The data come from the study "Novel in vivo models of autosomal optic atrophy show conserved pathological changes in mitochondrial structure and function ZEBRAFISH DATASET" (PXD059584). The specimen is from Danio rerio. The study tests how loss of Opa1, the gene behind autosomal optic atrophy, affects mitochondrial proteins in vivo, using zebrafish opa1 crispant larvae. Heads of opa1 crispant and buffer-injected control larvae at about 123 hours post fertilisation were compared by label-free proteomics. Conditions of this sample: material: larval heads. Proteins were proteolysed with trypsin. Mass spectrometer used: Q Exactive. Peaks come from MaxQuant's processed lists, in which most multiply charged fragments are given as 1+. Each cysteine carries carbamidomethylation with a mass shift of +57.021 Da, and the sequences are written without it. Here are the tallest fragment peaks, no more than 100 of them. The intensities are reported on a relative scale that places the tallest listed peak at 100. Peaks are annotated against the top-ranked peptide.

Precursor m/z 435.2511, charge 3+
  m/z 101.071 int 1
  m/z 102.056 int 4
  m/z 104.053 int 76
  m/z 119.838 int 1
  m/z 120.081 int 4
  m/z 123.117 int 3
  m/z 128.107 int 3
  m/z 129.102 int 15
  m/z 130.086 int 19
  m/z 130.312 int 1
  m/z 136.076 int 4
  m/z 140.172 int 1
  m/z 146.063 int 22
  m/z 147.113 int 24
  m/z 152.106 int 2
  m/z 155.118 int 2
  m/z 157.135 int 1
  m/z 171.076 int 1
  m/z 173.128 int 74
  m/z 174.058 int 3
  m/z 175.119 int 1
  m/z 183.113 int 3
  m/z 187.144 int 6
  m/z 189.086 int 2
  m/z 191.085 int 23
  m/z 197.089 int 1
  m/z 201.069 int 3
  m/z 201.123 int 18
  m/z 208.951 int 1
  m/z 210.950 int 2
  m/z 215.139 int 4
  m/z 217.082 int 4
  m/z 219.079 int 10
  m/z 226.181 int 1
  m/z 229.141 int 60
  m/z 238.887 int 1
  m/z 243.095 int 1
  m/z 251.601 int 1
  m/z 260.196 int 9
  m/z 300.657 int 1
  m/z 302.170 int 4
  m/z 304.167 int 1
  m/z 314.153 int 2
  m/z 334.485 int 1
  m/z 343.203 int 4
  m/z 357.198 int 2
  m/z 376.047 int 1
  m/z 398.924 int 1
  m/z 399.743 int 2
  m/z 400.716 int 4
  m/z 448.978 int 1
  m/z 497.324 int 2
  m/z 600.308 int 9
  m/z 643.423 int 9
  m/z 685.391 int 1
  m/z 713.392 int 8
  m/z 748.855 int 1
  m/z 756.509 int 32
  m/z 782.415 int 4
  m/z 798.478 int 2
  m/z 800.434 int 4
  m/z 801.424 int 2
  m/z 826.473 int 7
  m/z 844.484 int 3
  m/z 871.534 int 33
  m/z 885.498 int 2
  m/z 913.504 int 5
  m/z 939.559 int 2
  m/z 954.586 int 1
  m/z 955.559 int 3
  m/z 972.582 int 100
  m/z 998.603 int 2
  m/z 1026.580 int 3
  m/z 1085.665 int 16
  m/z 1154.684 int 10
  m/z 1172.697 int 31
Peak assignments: 147.113 -> y1; 260.196 -> y2; 187.144 -> y3(2+); 643.423 -> y5; 756.509 -> y6; 871.534 -> y7; 972.582 -> y8; 1085.665 -> y9; 1172.697 -> y10; 219.079 -> b2; 129.102 -> y1-H2O; 130.086 -> y1-NH3; 955.559 -> y8-NH3; 1154.684 -> y10-H2O; 201.069 -> b2-H2O; 314.153 -> b3-H2O; 191.085 -> a2; 304.167 -> a3; 173.128 -> internal-SI-CO; 183.113 -> internal-SI-H2O; 189.086 -> internal-TD-CO; 201.123 -> internal-SI; 215.139 -> internal-IT; 217.082 -> internal-TD; 302.170 -> internal-SIT; 104.053 -> Imm-M
Assignment: MSITDLNRIIK
Chance of being right: 0.99
Other contenders: none in contention
Chemical formula: C56H102N16O17S
Monoisotopic mass: 1302.7330 Da
Backbone bonds with an ion: 9 of 10
Protein match: Ribosomal protein L4 (rpl4, Q7ZW95)
Residues: 284-294